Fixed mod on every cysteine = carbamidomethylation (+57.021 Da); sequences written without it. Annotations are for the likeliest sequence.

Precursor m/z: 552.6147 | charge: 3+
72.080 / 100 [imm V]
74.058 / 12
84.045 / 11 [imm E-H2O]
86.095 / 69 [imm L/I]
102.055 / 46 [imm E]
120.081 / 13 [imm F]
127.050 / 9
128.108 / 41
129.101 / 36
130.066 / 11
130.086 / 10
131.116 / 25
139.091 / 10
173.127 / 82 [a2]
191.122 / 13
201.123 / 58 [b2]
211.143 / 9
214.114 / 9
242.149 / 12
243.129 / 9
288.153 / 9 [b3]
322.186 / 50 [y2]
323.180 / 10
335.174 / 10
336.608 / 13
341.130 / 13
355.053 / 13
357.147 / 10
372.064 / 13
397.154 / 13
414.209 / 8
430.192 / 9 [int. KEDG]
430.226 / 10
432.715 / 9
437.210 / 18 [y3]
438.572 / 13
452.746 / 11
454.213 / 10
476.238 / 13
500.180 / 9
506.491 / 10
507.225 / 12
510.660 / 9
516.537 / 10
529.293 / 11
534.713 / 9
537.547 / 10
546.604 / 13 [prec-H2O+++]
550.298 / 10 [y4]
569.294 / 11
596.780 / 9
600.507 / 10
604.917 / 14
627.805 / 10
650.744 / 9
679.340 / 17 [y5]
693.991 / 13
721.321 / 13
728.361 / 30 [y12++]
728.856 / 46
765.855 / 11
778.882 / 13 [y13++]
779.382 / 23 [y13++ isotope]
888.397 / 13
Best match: VTSIKEDGFELDFR (near certain)
Formula: C74H114N18O25; Calculated mass: 1654.8203 Da; Explained intensity: 48%; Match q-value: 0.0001; Measured neutral mass: 1654.822 Da; Stretches of unproven order: I4-F9, F13-R14

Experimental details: Organism of origin: Haloferax mediterranei ATCC 33500. Recorded for this sample: strain: R-4 (ATCC 33500); material: membrane fraction (detergent micelles); genotype: wild type; treatment: anaerobic with 50 mM nitrate (denitrifying); time: 6 days anaerobic incubation; medium: 20% salt water with 0.5% yeast extract; extract: Triton X-100 solubilised membrane proteins; method: reversed-phase peptide LC, positive ESI QTOF, Auto MS/MS. The protease here was trypsin. The spectra were recorded with CID fragmentation.